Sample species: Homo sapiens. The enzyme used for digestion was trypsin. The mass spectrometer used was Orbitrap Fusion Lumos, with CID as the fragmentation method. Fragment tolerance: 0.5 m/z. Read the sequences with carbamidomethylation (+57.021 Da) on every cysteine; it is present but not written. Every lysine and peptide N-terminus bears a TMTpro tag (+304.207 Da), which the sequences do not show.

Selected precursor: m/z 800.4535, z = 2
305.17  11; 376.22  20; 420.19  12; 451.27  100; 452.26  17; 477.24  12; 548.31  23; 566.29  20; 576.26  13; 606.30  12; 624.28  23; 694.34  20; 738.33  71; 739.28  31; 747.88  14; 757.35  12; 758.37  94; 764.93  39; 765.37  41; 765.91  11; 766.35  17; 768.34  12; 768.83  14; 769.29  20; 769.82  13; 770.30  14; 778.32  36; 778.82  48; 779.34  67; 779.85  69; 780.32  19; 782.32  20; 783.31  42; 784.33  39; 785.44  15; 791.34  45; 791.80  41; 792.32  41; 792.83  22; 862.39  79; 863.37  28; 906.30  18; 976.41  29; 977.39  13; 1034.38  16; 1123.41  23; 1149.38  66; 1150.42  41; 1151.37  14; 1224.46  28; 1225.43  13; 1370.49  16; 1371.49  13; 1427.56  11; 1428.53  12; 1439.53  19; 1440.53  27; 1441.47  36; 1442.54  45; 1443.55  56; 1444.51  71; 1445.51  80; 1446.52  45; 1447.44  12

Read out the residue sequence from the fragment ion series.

Precursor m/z = 800.4535, charge = 2+, neutral mass = 1598.892 Da.

y fragments, read from the C-terminus, starting with one water and one proton (19.018):
y1 451.27: +432.25 = K(+304.21)
y2 566.29: +115.02 = D
y3 694.34: +128.05 = Q
y4 765.37: +71.03 = A
y5 862.39: +97.02 = P
y6 976.41: +114.02 = N
y7 1123.41: +147.00 = F
y8 1224.46: +101.05 = T
How far from the last y ion to MH+? 375.44 = A with the terminal +304.21

Reading the b ions from the N-terminus, with a proton (1.007) as the start:
b1 376.22: +375.21 = A with the terminal +304.21
b2 477.24: +101.02 = T
b3 624.28: +147.04 = F
b4 738.33: +114.05 = N
b6 906.30: +167.97 = tentatively A + P, order unknown
b7 1034.38: +128.08 = Q
b8 1149.38: +115.00 = D
Remaining mass between the last b ion and MH+ - H2O: 432.51 = K(+304.21)

The peptide comes out as ATFNPAQDK, calculated mass 1598.891 Da.

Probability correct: 0.99
Identified fragments: y1 (451.27) | y2 (566.29) | y3 (694.34) | y4 (765.37) | y5 (862.39) | y6 (976.41) | y7 (1123.41) | y8 (1224.46) | b1 (376.22) | b2 (477.24) | b3 (624.28) | b4 (738.33) | b6 (906.30) | b7 (1034.38) | b8 (1149.38) | y2-H2O (548.31) | b3-H2O (606.30) | prec-H2O++ (791.34) | y1 isotope (452.26) | b4 isotope (739.28) | y5 isotope (863.37) | y6 isotope (977.39) | b8 isotope (1150.42) | y8 isotope (1225.43)